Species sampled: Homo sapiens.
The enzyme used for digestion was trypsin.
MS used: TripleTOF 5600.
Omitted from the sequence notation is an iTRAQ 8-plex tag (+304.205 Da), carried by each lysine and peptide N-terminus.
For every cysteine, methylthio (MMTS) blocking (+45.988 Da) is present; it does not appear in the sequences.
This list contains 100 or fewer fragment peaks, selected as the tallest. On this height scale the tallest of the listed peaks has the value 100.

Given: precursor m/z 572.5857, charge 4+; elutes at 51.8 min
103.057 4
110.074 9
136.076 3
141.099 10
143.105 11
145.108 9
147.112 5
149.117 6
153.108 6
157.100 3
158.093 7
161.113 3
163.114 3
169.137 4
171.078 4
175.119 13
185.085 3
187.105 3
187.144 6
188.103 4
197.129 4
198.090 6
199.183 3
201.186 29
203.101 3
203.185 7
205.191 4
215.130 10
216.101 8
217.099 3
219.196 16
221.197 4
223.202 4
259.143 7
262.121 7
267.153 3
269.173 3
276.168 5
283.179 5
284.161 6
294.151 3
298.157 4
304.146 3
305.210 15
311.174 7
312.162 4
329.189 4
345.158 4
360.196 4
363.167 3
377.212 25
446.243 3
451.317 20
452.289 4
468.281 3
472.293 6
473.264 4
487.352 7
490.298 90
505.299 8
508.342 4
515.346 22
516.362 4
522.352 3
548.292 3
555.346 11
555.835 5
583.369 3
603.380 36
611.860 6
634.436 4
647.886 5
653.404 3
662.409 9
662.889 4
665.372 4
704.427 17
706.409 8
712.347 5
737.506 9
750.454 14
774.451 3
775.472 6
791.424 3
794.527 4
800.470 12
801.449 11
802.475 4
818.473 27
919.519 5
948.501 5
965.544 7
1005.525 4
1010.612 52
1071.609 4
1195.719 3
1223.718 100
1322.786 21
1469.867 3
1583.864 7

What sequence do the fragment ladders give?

The precursor, m/z 572.5857 with charge state 4+, has neutral mass 2286.314 Da.

y series, C-terminal end first, starting from the mass of water plus a proton (19.018):
y1 175.119: +156.101 = R
y2 276.168: +101.049 = T
y3 377.212: +101.044 = T
y4 490.298: +113.086 = L/I
y5 603.380: +113.082 = L/I
y6 704.427: +101.047 = T
y7 818.473: +114.046 = N
y8 965.544: +147.071 = F
Last y ion to whole peptide (MH+): 1321.78 = residues not identified by this step

b series | from N-terminus | start H+ (1.007):
b1 737.506: +736.499 = K(+304.21) with the terminal +304.21
b2 794.527: +57.021 = G
b4 1010.612: +216.085 = maybe D + T, or E + S; order not shown
b6 1223.718: +213.106 = maybe G + R, or N + V; order not shown
b7 1322.786: +99.068 = V
b8 1469.867: +147.081 = F

So far the sequence reads KG[216.085 Da][213.106 Da]VFNTLLTTR, with masses in place of the unread parts. Leu and Ile weigh the same, so both are written L.

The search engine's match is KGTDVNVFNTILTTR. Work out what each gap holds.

The gap of 216.085 is TD, calculated 216.075.
The gap of 213.106 is VN, calculated 213.111.
Total: 2286.316 Da calculated, 2286.314 Da from the precursor.

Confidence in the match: 0.99
Ions assigned:
1223.718 b6
490.298 y4
1010.612 b4
603.380 y5
818.473 y7
377.212 y3
1322.786 b7
704.427 y6
305.210 intact tag
175.119 y1
800.470 y7-H2O
801.449 y7-NH3
555.346 b5²⁺
737.506 b1
259.143 y2-NH3
965.544 y8
158.093 y1-NH3
472.293 y4-H2O
948.501 y8-NH3
276.168 y2
473.264 y4-NH3
345.158 internal FNT-H2O
794.527 b2
203.101 internal TT
363.167 internal FNT
1469.867 b8
1195.719 a6